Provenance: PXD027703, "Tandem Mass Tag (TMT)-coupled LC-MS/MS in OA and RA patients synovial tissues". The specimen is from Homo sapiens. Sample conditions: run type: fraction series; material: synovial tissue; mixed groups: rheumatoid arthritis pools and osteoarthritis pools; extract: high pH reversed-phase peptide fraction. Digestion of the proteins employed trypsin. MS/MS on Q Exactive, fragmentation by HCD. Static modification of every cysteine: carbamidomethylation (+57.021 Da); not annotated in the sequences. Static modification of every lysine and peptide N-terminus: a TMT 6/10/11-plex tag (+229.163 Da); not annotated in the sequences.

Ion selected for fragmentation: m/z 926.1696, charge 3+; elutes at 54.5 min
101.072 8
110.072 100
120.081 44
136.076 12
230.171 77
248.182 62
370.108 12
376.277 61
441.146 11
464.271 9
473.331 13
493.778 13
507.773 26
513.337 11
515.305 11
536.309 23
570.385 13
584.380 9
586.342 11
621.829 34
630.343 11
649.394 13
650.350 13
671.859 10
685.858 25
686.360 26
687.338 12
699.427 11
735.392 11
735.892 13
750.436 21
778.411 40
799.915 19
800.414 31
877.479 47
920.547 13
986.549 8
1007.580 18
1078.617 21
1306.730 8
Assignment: AYWQVHLDQVEVASGLTLCK via the M+1 peak, probability 90%
Mods: only the fixed ones; Elemental formula: C120[13C]8H201N29[15N]2O35S; Calculated mass: 2774.4831 Da; Matched intensity: 72%; Source protein: Cathepsin D (CTSD, P07339); Taxon: Homo sapiens
Explained peaks: H immonium 110.07, cleaved tag 230.17, y1 376.28, b5 877.48, b4 778.41, b8^2 621.83, b11^2 13C 800.41, b9^2 13C 686.36, b6^2 507.77, b9^2 685.86, y2 536.31, y4 750.44, y8 1078.62, b11^2 799.92, y7 1007.58, y6 920.55, y3 649.39, b10^2 13C 735.89, b3 650.35, Y immonium 136.08, b10^2 735.39, b2 464.27, y10 1306.73, Q immonium 101.07